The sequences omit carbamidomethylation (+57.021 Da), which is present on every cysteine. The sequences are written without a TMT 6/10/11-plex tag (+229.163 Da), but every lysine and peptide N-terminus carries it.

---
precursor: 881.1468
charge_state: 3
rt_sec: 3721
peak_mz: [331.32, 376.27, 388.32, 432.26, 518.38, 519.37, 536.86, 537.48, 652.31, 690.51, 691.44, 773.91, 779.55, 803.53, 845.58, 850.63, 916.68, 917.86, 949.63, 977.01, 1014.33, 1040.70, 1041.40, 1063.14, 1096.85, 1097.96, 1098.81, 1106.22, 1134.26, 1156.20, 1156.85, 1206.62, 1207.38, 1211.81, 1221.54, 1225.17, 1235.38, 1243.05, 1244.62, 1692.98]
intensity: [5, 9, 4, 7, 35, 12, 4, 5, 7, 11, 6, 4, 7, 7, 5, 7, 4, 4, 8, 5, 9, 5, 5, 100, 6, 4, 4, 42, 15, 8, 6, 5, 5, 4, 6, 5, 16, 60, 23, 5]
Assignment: TTPSYVAFNETERLIGDAAK - 99%
Mods: only the fixed ones
Calculated mass: 2640.4165 Da
Backbone bonds with an ion: 11 of 19
Neutral mass: 2640.419 Da
Peak labels: 518.38 = y(3); 519.37 = y(3) 13C; 690.51 = y(5); 376.27 = y(1); 1156.20 = y(19)²⁺; 949.63 = b(7); 432.26 = b(2); 850.63 = a(6); 652.31 = y(10)²⁺; 803.53 = y(6); 779.55 = b(5); 691.44 = y(5) 13C; 331.32 = b(1); 1692.98 = y(13); 536.86 = y(8)²⁺; 916.68 = y(7)

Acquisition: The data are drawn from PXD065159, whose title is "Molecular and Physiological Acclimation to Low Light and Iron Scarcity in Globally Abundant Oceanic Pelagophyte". The analysed material came from Pelagomonas calceolata. Cell pellets lysed, proteins reduced, alkylated, trypsin digested, C18 desalted, TMT10plex labelled with pooled reference channels, five sets fractionated by high-pH C18 and analysed on an LTQ Orbitrap Velos. The sample: strain: CCMP1756; material: cells; medium: Aquil synthetic seawater; mixed conditions: iron replete, deplete and resupply at high and low light, day and night, plus pooled reference; fraction: 9. Digestion of the proteins employed trypsin. Note that the data were acquired on LTQ Orbitrap Velos with CID fragmentation. MS2 resolution: low (0.5 m/z tolerance).